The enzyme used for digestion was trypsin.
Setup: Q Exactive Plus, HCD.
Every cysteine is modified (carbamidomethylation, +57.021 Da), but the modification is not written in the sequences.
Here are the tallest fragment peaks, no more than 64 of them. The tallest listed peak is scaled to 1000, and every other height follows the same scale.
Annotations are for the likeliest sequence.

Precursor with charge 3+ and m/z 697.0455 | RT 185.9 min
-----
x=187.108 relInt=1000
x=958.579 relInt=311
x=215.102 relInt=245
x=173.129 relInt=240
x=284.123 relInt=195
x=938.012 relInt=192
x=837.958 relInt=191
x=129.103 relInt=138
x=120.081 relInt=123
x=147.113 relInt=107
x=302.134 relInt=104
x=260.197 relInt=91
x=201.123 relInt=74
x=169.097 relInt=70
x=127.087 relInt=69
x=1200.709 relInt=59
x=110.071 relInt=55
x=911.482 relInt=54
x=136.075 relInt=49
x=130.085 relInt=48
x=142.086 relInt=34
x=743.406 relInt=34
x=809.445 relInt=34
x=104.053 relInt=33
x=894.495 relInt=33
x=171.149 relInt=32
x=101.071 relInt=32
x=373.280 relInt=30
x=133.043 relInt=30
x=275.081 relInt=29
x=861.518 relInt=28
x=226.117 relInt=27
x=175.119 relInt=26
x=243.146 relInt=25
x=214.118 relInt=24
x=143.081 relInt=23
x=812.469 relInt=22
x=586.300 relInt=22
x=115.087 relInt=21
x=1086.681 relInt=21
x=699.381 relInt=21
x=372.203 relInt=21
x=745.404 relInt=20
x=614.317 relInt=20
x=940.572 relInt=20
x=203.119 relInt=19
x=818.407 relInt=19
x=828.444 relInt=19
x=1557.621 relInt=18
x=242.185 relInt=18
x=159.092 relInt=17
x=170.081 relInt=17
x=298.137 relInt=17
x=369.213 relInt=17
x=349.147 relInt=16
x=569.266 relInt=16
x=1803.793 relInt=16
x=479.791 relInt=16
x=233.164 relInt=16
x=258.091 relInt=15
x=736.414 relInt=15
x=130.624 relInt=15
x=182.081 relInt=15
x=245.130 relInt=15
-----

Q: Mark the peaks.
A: 147.113 -> y1, 260.197 -> y2, 373.280 -> y3, 861.518 -> y7, 958.579 -> y8, 479.791 -> y8++, 1086.681 -> y9, 1200.709 -> y10, 809.445 -> y14++, 837.958 -> y15++, 894.495 -> y16++, 938.012 -> y17++, 215.102 -> b2, 302.134 -> b3, 129.103 -> y1-H2O, 130.085 -> y1-NH3, 242.185 -> y2-H2O, 284.123 -> b3-H2O, 187.108 -> a2, 173.129 -> internal SL-CO, 201.123 -> internal SL, 243.146 -> internal NK, 245.130 -> internal PF, 275.081 -> internal GGC, 104.053 -> imm M, 120.081 -> imm F, 133.043 -> imm C(cam)

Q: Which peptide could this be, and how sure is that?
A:
1) DVSLGGCSLNKPPFLMLLK [99%]

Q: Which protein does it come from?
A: Laminin subunit alpha-3 (LAMA3, Q16787), residues 2921 to 2939.

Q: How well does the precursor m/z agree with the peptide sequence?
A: Calculation gives m/z 697.0443, hence an error of +1.7 ppm.

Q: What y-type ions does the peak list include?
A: y1, y2, y3, y7, y8, y9, y10, y14, y15, y16 and y17.

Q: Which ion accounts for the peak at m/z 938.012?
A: The signal at m/z 938.012 is annotated y17++: the last 17 residues (SLGGCSLNKPPFLMLLK), charge 2+.